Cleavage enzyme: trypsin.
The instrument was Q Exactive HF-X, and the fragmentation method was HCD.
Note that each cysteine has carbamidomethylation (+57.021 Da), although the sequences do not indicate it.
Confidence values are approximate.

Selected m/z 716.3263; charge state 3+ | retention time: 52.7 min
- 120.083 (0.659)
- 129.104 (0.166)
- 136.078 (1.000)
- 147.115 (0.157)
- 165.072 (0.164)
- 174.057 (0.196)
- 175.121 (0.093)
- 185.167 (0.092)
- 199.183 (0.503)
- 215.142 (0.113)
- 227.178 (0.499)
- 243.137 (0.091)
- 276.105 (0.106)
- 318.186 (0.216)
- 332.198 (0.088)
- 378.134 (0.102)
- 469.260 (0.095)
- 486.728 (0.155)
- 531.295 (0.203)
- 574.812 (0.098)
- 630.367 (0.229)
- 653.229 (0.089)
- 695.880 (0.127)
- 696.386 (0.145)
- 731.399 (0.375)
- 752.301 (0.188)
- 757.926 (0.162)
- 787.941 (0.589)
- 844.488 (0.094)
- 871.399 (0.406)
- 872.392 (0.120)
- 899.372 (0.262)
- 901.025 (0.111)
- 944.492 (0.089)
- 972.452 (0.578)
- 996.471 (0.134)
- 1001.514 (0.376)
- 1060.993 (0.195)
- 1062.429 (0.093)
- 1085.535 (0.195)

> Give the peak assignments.
y1 +K = 147.115, y3 +GQ = 332.198, y4 +H = 469.260, y8 = 871.399, y9 +T = 972.452, y9++ = 486.728, y10 +L = 1085.535, b2 +M[Oxidation]Q = 276.105, b5 +DFD = 653.229, b6 +V = 752.301, b7 +F = 899.372, b8 +Y = 1062.429, y1-H2O = 129.104, int LT = 215.142, int DFD = 378.134, immonium F = 120.083, immonium Y = 136.078

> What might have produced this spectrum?
M[Oxidation]QDFDVFYLTGTDEHGQK
Assignment confidence: high, 99%
Looks chimeric with: LGFIGGQEGEVIGR [z=2] - y1 = 175.121, b3 = 318.186, y6 = 630.367, y9 = 944.492, y10 = 1001.514